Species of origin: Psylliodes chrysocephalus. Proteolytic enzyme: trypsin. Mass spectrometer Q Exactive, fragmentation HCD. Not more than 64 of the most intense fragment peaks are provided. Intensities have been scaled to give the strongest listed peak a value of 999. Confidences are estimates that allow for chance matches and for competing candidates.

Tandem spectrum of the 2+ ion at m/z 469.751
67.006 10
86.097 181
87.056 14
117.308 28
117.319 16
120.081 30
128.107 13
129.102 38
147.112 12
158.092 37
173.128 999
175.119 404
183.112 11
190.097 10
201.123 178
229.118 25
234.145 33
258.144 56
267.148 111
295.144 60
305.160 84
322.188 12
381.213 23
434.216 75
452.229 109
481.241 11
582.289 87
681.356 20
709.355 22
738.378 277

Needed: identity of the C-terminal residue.
K, lysine.

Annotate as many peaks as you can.
  86.097 immonium L/I
  87.056 immonium N
  120.081 immonium F
  129.102 y(1)-H2O
  147.112 y(1)
  173.128 a(2)
  183.112 b(2)-H2O
  201.123 b(2)
  234.145 y(2)
  258.144 b(3)
  381.213 y(3)
  582.289 y(5)
  681.356 y(6)
  738.378 y(7)

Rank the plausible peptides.
SIGVSNFSK
Confidence in the match: 0.99

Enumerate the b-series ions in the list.
b2 and b3.

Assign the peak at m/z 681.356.
mz=681.356; ion=y(6); description=the last 6 residues (VSNFSK), charge 1+

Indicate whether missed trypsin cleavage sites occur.
Missed sites: 0.

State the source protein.
NADP-dependent oxidoreductase domain-containing protein (PSYICH_LOCUS1266, A0A9P0CCY1), residues 159 to 167.